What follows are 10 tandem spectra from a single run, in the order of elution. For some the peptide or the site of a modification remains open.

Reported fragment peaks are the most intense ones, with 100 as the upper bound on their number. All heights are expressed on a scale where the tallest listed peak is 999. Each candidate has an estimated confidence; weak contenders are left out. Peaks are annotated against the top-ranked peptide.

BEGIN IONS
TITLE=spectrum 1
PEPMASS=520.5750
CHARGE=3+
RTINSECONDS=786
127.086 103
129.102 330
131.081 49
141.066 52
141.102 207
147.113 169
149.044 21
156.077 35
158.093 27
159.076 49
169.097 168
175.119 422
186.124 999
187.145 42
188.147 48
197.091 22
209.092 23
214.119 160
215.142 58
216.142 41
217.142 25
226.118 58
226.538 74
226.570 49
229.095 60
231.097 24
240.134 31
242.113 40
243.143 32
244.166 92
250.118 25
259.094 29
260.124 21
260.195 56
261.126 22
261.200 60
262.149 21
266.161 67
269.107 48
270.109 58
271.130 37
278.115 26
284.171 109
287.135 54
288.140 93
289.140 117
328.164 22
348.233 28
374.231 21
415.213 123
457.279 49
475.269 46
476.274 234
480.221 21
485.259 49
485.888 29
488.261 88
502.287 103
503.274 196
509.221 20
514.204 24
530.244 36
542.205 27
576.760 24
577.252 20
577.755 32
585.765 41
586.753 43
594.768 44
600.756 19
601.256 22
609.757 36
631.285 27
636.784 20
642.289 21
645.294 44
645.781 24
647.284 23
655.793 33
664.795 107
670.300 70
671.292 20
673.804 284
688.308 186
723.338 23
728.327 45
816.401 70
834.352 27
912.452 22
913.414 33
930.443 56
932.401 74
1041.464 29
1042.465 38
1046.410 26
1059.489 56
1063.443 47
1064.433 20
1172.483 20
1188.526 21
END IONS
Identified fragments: 186.124 (a2), 129.102 (y1-H2O), 673.804 (y12^2), 688.308 (y6), 147.113 (y1), 214.119 (b2), 415.213 (y3), 284.171 (y2), 664.795 (y12-H2O^2), 670.300 (y6-H2O), 816.401 (y7), 266.161 (y2-H2O), 930.443 (y8), 1059.489 (y9), 594.768 (y10^2), 645.294 (y11^2), 585.765 (y10-H2O^2), 1042.465 (y9-NH3), 530.244 (y4), 913.414 (y8-NH3), 243.143 (a3), 631.285 (y5), 723.338 (y13^2), 197.091 (b2-NH3), 1188.526 (y10), 636.784 (y11-NH3^2)
Sequence: NVGTEENKGTDMHK, 0.99
Precursor error: -0.9 ppm; Termini: one end was not made by the enzyme

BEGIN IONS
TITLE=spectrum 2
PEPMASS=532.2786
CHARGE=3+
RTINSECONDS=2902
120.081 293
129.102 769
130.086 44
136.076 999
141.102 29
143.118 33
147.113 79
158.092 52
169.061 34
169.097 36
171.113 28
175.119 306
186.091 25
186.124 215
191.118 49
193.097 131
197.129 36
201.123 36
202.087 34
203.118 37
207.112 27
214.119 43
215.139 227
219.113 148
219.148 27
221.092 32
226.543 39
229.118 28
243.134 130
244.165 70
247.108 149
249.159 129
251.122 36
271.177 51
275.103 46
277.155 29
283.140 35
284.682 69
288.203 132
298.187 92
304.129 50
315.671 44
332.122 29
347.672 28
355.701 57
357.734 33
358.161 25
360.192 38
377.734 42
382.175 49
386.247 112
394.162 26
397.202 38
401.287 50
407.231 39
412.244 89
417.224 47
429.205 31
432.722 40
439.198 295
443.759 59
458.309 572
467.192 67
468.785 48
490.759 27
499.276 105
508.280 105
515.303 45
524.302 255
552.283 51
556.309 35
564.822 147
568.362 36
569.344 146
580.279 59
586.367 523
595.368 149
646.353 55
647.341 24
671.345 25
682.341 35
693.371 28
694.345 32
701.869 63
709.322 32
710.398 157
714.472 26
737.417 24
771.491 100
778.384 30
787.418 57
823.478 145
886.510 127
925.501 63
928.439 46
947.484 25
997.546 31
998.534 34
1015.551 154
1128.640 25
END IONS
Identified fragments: 136.076 (immonium Y), 458.309 (y4), 586.367 (y5), 175.119 (y1), 439.198 (a4), 215.139 (int. IE-CO), 186.124 (int. GK), 1015.551 (y9), 247.108 (int. YT(-h2o)), 219.113 (int. YT(-h2o)-CO), 564.822 (y10^2), 569.344 (y5-NH3), 288.203 (y2), 193.097 (a2), 243.134 (int. IE), 249.159 (int. YI-CO), 886.510 (y8), 386.247 (y7^2), 508.280 (y9^2), 499.276 (y9-H2O^2), 771.491 (y7), 467.192 (b4), 580.279 (b5), 443.759 (y8^2), 646.353 (y11^2), 158.092 (y1-NH3), 552.283 (a5), 271.177 (y2-NH3), 401.287 (y3), 304.129 (b3), 377.734 (y7-NH3^2), 360.192 (int. T(-h2o)YI), 556.309 (y10-NH3^2), 998.534 (y9-NH3), 143.118 (int. GI-CO), 357.734 (y6^2), 709.322 (b6), 221.092 (b2), 997.546 (y9-H2O), 277.155 (int. YI), 171.113 (int. GI), 1128.640 (y10), 358.161 (int. IED)
Sequence: GYT(-h2o)YIEDGKQGILR, 0.90
Precursor error: -0.7 ppm

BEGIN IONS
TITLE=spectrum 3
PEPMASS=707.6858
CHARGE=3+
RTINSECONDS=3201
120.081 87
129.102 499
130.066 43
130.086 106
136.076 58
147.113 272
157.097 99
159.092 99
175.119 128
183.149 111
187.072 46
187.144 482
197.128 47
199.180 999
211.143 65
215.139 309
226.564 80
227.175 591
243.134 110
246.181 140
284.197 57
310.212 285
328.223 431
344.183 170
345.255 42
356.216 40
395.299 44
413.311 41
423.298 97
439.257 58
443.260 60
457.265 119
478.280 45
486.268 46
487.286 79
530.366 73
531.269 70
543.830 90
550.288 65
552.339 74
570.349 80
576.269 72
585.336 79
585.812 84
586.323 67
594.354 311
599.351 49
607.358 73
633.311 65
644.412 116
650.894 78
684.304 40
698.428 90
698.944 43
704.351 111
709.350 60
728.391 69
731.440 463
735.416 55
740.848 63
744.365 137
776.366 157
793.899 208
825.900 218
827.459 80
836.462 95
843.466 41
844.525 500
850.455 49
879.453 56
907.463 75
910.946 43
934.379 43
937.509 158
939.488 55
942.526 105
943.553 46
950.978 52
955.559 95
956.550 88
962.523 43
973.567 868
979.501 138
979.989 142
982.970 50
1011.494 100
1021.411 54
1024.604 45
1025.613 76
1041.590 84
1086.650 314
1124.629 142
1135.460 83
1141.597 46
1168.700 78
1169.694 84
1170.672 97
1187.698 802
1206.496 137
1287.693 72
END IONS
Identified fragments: 129.102 (a2), 825.900 (y14^2), 793.899 (y14-CH4SO^2), 776.366 (y13^2), 744.365 (y13-CH4SO^2), 175.119 (y1), 1011.494 (y19^2), 157.097 (b2), 576.269 (y9^2), 740.848 (y12^2), 950.978 (y18-CH4SO^2), 982.970 (y18^2), 910.946 (y16^2), 684.304 (y11^2)
Sequence: VGSGGIVAITDDRC(cam)M(ox)VEVAR, 0.90
Precursor error: +0.1 ppm; Termini: one end was not made by the enzyme

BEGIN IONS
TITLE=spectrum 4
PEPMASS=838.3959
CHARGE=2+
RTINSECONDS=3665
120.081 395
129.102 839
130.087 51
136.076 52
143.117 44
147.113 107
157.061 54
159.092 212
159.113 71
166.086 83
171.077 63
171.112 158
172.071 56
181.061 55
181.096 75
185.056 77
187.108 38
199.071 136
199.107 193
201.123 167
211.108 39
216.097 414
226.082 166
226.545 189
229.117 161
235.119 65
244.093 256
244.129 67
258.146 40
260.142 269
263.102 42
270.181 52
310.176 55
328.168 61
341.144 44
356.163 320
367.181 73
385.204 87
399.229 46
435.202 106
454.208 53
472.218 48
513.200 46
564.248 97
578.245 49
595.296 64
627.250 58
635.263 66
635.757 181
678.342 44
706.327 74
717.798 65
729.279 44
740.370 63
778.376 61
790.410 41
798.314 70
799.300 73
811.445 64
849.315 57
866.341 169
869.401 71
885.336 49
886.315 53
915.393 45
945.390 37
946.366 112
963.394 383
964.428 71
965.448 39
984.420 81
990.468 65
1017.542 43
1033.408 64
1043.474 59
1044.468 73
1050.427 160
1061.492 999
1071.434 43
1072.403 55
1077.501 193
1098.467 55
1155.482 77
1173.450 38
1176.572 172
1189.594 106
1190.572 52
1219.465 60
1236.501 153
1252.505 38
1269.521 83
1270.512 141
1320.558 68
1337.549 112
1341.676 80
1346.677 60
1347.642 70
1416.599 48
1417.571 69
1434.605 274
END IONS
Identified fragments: 1061.492 (y9), 129.102 (y1-H2O), 356.163 (b3), 147.113 (y1), 1189.594 (y10), 435.202 (y3), 564.248 (y4), 1044.468 (y9-NH3), 964.428 (y8), 595.296 (y10^2), 328.168 (a3), 778.376 (y6), 1043.474 (y9-H2O), 454.208 (y7^2), 130.087 (y1-NH3), 258.146 (y2-NH3)
Sequence: C(pyrocam)VIMKPGETIEC(cam)QK, 0.70

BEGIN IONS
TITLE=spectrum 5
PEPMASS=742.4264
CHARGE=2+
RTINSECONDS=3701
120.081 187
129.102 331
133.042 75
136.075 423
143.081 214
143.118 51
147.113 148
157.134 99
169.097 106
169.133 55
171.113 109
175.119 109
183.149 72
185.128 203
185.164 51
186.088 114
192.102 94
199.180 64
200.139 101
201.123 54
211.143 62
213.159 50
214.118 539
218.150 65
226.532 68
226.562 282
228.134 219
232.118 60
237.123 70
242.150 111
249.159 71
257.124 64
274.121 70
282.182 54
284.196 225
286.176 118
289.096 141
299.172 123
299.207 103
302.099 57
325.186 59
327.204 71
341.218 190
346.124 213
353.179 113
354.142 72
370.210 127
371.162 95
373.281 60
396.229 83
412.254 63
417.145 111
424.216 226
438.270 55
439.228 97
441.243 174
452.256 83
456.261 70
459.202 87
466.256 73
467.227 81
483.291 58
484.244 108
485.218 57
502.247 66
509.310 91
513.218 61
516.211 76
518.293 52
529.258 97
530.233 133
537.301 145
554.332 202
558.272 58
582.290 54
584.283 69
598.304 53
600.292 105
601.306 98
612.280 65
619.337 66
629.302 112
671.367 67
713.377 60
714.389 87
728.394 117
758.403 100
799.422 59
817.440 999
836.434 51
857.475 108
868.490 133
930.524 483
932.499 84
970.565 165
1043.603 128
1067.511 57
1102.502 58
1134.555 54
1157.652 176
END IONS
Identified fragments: 817.440 (y9), 214.118 (b3), 930.524 (y10), 424.216 (b5-NH3), 143.081 (b2), 554.332 (b6), 341.218 (int. LNI), 1157.652 (y12), 441.243 (b5), 537.301 (b6-NH3), 1043.603 (y11), 370.210 (int. AALN), 299.172 (int. ALN), 299.207 (a4), 200.139 (y2-H2O), 529.258 (int. PTTTGA), 327.204 (b4), 619.337 (y7), 218.150 (y2), 412.254 (int. ALNI), 799.422 (y9-H2O), 438.270 (int. NIIP), 201.123 (y2-NH3), 518.293 (y6)
Sequence: AAALNIIPTTTGAAKA, 0.99
Precursor error: -1.6 ppm; Termini: one end was not made by the enzyme

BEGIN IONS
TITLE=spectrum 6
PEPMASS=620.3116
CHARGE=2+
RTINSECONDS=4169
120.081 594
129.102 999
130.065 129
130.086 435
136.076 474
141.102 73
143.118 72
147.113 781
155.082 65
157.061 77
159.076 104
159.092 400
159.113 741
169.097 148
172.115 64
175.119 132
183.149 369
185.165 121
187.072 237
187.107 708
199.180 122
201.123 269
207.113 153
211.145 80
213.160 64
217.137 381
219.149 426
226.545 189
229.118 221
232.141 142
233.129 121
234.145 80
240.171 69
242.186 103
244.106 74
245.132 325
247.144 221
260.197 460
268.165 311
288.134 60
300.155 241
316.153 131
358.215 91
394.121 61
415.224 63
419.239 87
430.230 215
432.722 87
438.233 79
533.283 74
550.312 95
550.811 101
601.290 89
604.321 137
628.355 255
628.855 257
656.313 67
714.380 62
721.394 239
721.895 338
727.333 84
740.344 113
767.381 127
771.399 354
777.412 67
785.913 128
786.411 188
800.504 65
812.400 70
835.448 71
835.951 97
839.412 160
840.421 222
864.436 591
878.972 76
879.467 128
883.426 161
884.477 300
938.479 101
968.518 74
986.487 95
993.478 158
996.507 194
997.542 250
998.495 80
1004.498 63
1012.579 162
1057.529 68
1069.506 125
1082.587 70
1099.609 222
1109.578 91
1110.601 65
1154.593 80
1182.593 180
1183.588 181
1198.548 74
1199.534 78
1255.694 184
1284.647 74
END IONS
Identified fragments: 120.081 (immonium F), 864.436 (y7), 136.076 (immonium Y), 219.149 (a2), 247.144 (b2), 993.478 (y8), 604.321 (y5), 175.119 (y1), 767.381 (y6), 432.722 (y7^2), 419.239 (y3), 533.283 (y4)
Sequence: VFEPYANPFR, 0.95
Precursor error: +0.2 ppm; Termini: one end was not made by the enzyme

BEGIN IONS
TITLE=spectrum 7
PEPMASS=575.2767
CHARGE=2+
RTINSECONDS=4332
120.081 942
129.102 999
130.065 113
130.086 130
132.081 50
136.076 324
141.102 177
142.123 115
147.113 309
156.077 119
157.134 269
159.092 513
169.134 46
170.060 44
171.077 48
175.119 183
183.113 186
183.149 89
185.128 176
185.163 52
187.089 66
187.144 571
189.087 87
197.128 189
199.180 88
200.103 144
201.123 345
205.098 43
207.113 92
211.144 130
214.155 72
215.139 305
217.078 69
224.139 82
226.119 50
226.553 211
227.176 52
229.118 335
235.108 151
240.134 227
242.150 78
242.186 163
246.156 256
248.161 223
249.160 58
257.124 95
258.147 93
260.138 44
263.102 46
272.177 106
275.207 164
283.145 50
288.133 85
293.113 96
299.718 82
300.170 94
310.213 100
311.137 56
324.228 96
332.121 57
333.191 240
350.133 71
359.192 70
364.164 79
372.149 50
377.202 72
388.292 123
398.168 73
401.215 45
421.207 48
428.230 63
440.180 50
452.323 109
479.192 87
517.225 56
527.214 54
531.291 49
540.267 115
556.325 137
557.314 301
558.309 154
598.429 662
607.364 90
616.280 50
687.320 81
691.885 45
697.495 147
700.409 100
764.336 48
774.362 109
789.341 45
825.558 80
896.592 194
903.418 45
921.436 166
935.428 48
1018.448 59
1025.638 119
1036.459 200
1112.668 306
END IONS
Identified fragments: 120.081 (immonium F), 201.123 (a2), 229.118 (b2), 136.076 (immonium Y), 248.161 (y2), 1036.459 (y8), 921.436 (y7), 540.267 (y4), 774.362 (y6), 398.168 (int. SFY), 377.202 (y3), 350.133 (int. DFS), 359.192 (y3-H2O), 1018.448 (y8-H2O), 332.121 (int. DFS-H2O), 527.214 (int. SFYE), 440.180 (int. FYE), 421.207 (int. YEK), 903.418 (y7-H2O)
Sequence: IDFSFYEKT, 0.90
Precursor error: -0.1 ppm; Termini: one end was not made by the enzyme

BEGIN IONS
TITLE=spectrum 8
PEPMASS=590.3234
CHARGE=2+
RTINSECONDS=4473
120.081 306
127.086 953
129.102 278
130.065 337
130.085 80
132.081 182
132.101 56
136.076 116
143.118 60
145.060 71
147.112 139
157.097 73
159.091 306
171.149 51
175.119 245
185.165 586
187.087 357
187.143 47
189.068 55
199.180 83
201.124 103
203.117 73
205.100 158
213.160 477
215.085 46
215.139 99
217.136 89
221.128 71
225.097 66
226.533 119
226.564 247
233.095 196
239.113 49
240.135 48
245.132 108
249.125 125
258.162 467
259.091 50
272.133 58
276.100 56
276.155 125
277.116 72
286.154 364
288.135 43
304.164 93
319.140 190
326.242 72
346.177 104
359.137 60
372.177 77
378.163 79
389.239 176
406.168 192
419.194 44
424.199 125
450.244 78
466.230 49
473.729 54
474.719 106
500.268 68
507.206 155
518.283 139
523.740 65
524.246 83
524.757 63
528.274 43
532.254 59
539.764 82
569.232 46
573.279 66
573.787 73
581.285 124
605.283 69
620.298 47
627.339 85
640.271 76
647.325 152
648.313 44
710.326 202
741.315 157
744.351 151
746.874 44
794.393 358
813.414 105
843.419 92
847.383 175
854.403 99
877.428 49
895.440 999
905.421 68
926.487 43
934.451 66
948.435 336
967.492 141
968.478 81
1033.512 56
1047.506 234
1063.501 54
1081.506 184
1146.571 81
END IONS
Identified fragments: 185.165 (a2), 213.160 (b2), 406.168 (y3), 319.140 (y2), 741.315 (y6), 967.492 (y8), 136.076 (immonium Y), 854.403 (y7), 640.271 (y5), 326.242 (b3), 569.232 (y4)
Sequence: LVLLTAYSHY, 0.90
Precursor error: -1.1 ppm; Termini: one end was not made by the enzyme

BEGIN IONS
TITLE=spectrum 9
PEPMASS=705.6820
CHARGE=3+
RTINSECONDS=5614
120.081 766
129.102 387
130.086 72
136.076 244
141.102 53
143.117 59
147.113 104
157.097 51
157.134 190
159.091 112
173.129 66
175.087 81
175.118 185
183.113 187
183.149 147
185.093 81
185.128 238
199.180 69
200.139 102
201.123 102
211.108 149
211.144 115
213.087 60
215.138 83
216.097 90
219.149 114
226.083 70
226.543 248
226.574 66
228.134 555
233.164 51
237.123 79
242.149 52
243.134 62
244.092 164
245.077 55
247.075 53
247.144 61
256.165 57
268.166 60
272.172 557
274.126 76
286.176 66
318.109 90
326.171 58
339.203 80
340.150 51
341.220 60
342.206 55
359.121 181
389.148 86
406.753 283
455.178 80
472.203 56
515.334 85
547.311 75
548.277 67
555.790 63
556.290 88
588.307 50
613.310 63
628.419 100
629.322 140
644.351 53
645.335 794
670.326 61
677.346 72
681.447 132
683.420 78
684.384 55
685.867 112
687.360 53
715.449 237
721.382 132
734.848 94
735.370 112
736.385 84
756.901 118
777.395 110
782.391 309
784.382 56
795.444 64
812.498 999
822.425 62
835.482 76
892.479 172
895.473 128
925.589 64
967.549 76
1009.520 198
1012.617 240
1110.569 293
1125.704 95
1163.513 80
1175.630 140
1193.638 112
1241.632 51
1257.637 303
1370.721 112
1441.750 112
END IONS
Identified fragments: 645.335 (y5), 120.081 (immonium F), 272.172 (y2), 228.134 (b2), 782.391 (y6), 1257.637 (y10), 1110.569 (y9), 1009.520 (y8), 175.118 (y1), 359.121 (int. NED), 211.108 (b2-NH3), 629.322 (y10^2), 721.382 (y12^2), 895.473 (y7), 756.901 (y13^2), 685.867 (y11^2), 1370.721 (y11), 1441.750 (y12), 200.139 (a2), 318.109 (int. DMA), 389.148 (int. DMAA), 455.178 (b4-NH3), 677.346 (y11-NH3^2), 548.277 (y4), 555.790 (y9^2), 822.425 (y14^2), 256.165 (int. AAL), 784.382 (b14^2), 472.203 (b4), 340.150 (b3-NH3)
Sequence: INEDMAALFTNLHPFQ(deam)PR, 0.98
Precursor error: -0.6 ppm

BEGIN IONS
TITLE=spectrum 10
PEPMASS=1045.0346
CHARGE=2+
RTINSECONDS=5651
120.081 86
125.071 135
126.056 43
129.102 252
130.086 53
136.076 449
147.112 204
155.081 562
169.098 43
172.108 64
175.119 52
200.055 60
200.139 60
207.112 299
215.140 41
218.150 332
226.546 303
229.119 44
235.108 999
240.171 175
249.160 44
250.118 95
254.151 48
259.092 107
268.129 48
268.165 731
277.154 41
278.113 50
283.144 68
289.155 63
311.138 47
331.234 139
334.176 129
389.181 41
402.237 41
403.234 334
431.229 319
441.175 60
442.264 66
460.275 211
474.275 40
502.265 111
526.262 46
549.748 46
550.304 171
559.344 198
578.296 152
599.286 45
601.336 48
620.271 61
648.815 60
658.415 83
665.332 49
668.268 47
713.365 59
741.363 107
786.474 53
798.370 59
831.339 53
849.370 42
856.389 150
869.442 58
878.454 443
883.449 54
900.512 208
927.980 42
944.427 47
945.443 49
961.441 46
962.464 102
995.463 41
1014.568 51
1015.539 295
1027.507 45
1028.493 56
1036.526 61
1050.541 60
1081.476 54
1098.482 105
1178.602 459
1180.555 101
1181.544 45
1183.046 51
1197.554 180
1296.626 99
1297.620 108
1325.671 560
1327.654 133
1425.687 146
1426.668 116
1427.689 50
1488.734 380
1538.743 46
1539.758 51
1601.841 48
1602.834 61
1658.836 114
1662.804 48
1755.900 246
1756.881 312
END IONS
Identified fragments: 235.108 (b2), 268.165 (int. AVP), 155.081 (int. PG), 1325.671 (y11), 1178.602 (y10), 136.076 (immonium Y), 878.454 (y15^2), 1488.734 (y12), 403.234 (a4), 218.150 (y2), 431.229 (b4), 207.112 (a2), 1015.539 (y9), 129.102 (y1-H2O), 1755.900 (y15), 460.275 (y4), 900.512 (y8), 147.112 (y1), 559.344 (y5), 578.296 (int. PGLYF), 331.234 (y3), 334.176 (b3), 1658.836 (y14), 741.363 (int. PGLYFY), 120.081 (immonium F), 658.415 (y6), 283.144 (int. YF-CO), 442.264 (y4-H2O), 1036.526 (parent-NH3^2), 1602.834 (y13 isotope), 200.139 (y2-H2O), 869.442 (y15-H2O^2), 130.086 (y1-NH3), 786.474 (y7), 601.336 (b6), 254.151 (int. VPG), 1601.841 (y13), 311.138 (int. YF), 249.160 (int. LY-CO), 229.119 (int. VE), 927.980 (y16^2), 277.154 (int. LY)
Sequence: YAVPGLYFYDNQVVEIAK, 0.99
Precursor error: -1.0 ppm; Termini: one end was not made by the enzyme

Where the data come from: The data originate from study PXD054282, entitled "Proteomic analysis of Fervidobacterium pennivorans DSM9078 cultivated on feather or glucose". The sample was obtained from Fervidobacterium pennivorans DSM 9078. Sample details: strain: DSM 9078; genome: CP003260. Cleavage enzyme: trypsin. MS/MS acquired on Orbitrap Exploris 480.